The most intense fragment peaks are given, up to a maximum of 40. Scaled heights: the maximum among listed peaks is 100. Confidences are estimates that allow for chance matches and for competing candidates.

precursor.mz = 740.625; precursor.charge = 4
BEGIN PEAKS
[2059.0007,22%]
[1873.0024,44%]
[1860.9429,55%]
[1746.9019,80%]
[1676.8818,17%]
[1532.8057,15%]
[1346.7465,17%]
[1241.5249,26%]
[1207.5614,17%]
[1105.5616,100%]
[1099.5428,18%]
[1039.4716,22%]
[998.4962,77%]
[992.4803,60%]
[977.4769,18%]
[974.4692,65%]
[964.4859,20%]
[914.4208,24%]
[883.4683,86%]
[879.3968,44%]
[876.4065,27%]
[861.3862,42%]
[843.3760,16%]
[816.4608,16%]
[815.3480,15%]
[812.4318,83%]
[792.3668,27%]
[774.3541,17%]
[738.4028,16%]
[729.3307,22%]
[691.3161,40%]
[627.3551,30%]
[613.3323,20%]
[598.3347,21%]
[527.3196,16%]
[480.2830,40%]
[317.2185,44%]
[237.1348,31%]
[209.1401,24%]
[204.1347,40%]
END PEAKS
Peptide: HVTHSETSLIKIEGVDNTDAANFYLGK
Match probability: 99%
Alternatives: none found
Mods: none | Chemical formula: C130H203N35O44 | Calculated monoisotopic mass: 2958.4723 Da | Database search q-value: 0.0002 | Order not shown by the fragments: H1-V2, T3-E6, K11-I12, V15-D16, A21-N22, G26-K27
Marked peaks:
- 204.1347: y(2)
- 317.2185: y(3)
- 480.2830: y(4)
- 627.3551: y(5)
- 812.4318: y(7)
- 883.4683: y(8)
- 998.4962: y(9)
- 1099.5428: y(10)
- 237.1348: b(2)
- 691.3161: b(6)
- 792.3668: b(7)
- 879.3968: b(8)
- 992.4803: b(9)
- 1105.5616: b(10)
- 1346.7465: b(12)
- 738.4028: b(13)^2+
- 1532.8057: b(14)
- 1746.9019: b(16)
- 1860.9429: b(17)
- 774.3541: b(7)-18
- 861.3862: b(8)-18
- 974.4692: b(9)-18
- 2059.0007: b(19)-18
- 209.1401: a(2)
- 964.4859: a(9)

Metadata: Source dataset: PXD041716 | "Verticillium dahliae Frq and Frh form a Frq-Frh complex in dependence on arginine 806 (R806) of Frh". The analysed material came from Verticillium dahliae JR2. Experimental condition: strain: JR2; material: mycelium; medium: simulated xylem medium; time: 2 days; extract: GFP pull-down eluate. Digestion of the proteins employed trypsin. Data were collected on Q Exactive HF. Fragments with a clear isotope pattern were recalculated as singly charged ions.